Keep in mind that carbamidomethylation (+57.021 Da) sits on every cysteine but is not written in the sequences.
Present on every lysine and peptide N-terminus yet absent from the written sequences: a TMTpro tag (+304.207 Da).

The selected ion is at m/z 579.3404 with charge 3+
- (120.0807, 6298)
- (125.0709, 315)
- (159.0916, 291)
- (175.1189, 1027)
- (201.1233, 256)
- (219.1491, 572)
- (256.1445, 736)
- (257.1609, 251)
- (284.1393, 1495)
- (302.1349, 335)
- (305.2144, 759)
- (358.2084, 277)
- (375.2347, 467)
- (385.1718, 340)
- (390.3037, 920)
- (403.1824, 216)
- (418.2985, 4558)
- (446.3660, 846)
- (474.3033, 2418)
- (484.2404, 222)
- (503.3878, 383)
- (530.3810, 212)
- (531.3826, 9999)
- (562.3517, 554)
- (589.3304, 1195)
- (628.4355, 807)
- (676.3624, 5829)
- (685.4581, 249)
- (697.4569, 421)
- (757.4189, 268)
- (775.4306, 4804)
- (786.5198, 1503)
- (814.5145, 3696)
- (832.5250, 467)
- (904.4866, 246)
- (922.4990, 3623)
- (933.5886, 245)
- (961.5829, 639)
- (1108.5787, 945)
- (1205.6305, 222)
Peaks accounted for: 120.0807 is immonium F | 159.0916 is immonium W | 175.1189 is y1 | 201.1233 is int. VT | 256.1445 is int. PW-CO | 257.1609 is y2-NH3 | 284.1393 is int. PW | 302.1349 is int. VSD | 305.2144 is cleaved tag | 358.2084 is y3-NH3 | 375.2347 is y3 | 390.3037 is a1 | 403.1824 is int. SDVT | 418.2985 is b1 | 474.3033 is y4 | 503.3878 is a2 | 531.3826 is b2 | 589.3304 is y5 | 628.4355 is b3 | 676.3624 is y6 | 757.4189 is y7-H2O | 775.4306 is y7 | 786.5198 is a4 | 814.5145 is b4 | 904.4866 is y8-H2O | 922.4990 is y8 | 933.5886 is a5 | 961.5829 is b5 | 1108.5787 is y9 | 1205.6305 is y10
Candidate: IIPWFVSDVTVR
Probability correct: 0.99
Competing matches: none
Chemical formula: C77[13C]7H131N17[15N]2O20 | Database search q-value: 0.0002 | Protein match: Damage-control phosphatase ARMT1 (Armt1, Q6AYT5) | Protein's organism: Rattus norvegicus | Neutral mass: 1734.999 Da

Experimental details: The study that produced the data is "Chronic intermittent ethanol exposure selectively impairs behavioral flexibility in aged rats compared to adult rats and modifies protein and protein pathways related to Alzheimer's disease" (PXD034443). Organism(s): Rattus norvegicus. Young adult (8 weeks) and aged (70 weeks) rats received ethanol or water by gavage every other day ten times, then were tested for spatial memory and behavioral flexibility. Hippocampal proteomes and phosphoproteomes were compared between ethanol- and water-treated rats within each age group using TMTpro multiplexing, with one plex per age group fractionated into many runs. The sample: material: hippocampus; time: aged (70 weeks old at start); tmt mix: ethanol gavage and water gavage rats; fraction: 1. Digestion of the proteins employed trypsin. The mass spectrometer was Q Exactive HF.